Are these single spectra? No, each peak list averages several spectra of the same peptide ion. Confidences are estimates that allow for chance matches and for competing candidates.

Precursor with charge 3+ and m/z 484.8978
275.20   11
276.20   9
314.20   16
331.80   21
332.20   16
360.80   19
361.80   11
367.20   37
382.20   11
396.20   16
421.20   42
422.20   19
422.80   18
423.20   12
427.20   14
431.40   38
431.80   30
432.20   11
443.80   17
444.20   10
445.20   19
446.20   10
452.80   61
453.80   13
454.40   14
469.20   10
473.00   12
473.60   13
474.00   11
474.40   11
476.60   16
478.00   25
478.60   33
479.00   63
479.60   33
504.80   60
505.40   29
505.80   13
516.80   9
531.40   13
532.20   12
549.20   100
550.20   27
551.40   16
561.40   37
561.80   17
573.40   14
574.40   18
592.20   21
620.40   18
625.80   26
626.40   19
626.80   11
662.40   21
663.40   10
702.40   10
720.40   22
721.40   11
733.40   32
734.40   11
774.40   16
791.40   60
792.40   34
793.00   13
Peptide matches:
1. DSELFQALQNC[Carbamidomethyl]K: 0.99
Theoretical neutral mass: 1451.6715 Da
Matched peaks:
m/z 332.20: b3
m/z 360.80: b6 2+
m/z 367.20: y6 2+
m/z 396.20: b7 2+
m/z 421.20: y3
m/z 427.20: b4-H2O
m/z 431.40: y7 2+
m/z 445.20: b4
m/z 452.80: b8 2+
m/z 479.00: parent-H2O 3+
m/z 504.80: y8 2+
m/z 516.80: b9 2+
m/z 549.20: y4
m/z 550.20: y4 isotope
m/z 561.40: y9 2+
m/z 592.20: b5
m/z 625.80: y10 2+
m/z 662.40: y5
m/z 663.40: y5 isotope
m/z 720.40: b6
m/z 721.40: b6 isotope
m/z 733.40: y6
m/z 734.40: y6 isotope
m/z 791.40: b7
m/z 792.40: b7 isotope

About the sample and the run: The sample was obtained from Danio rerio. Fragmented by CID. Fragments were measured at unit resolution, so match them within 0.5 m/z.